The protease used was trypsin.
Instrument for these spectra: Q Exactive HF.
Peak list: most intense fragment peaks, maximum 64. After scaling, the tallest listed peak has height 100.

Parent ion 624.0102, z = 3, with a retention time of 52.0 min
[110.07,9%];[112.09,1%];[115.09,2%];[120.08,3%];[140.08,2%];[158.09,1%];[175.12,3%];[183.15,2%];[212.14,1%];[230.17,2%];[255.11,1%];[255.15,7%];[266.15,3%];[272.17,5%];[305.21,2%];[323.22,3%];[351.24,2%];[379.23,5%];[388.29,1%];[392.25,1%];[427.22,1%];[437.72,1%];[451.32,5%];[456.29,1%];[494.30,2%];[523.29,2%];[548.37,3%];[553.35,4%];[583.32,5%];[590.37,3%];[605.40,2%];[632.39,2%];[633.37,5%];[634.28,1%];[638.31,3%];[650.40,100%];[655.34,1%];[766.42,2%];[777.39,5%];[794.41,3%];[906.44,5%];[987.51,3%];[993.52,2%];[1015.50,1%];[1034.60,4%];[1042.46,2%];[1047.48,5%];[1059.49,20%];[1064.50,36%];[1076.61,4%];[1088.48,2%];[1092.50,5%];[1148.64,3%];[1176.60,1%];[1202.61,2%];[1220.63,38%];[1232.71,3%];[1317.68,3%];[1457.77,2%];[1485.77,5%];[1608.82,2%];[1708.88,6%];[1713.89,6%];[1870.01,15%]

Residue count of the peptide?
14 amino acid residues.

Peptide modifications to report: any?
Yes. On the peptide: a TMTpro tag on the N-terminus.

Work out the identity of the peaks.
y1 at 175.12, y2 at 272.17, y4 at 456.29, y5 at 553.35, y6 at 650.40, y10 at 1076.61, y11 at 1232.71, b1 at 392.25, b2 at 523.29, b3 at 638.31, b4 at 794.41, b8 at 1220.63, b9 at 1317.68, b11 at 1485.77, y1-NH3 at 158.09, y2-NH3 at 255.15, y6-NH3 at 633.37, b4-NH3 at 777.39, b5-NH3++ at 437.72, b8-H2O at 1202.61, a4 at 766.42, a11 at 1457.77, precursor at 1870.01, PPA internal at 266.15, PPAL internal at 379.23, PLTD internal at 427.22, imm R-NH3 at 112.09, whole tag at 305.21

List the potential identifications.
(tmtpro)-SMDRPLTDPPALPR - 99%

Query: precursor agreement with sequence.
The calculated m/z comes out at 624.0107, for an error of -0.8 ppm.

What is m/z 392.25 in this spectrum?
m/z: 392.25 | Ion: b1 | Description: the first residue (S), charge 1+

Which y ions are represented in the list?
y1, y2, y4, y5, y6, y10 and y11.